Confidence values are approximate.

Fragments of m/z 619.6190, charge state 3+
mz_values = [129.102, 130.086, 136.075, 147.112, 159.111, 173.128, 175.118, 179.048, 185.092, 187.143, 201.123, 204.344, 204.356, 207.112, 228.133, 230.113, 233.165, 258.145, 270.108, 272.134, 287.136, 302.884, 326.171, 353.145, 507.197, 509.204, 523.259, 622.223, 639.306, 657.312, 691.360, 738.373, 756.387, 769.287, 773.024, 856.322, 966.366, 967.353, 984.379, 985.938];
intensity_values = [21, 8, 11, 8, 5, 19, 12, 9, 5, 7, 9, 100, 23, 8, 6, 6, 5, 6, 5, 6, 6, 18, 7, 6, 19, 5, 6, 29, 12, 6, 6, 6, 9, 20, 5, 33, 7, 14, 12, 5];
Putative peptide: VTQGTTSVVQSFN(+0.98)RGDC(+57.02), probability 0.90
Calculated monoisotopic mass: 1855.8370 Da | Error: -1.0 ppm | Cleavages seen: 7 of 16 | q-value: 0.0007
What each peak is: 179.048 is y1; 507.197 is y4; 622.223 is y5; 769.287 is y6; 856.322 is y7; 984.379 is y8; 201.123 is b2; 966.366 is y8-H2O; 967.353 is y8-NH3; 657.312 is b7-H2O; 756.387 is b8-H2O; 173.128 is a2; 287.136 is int(TQG)

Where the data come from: Organism of origin: Mus musculus. Heart lysates in RIPA buffer immunoprecipitated with anti-DBT, anti-MCCA or IgG on protein G beads; tryptic peptides analysed label-free by nanoLC C18 on Q Exactive HF, positive ESI, data-dependent acquisition. Conditions of this sample: treatment: anti-DBT antibody pull-down. The protease used was trypsin. Note that fragmentation was by HCD.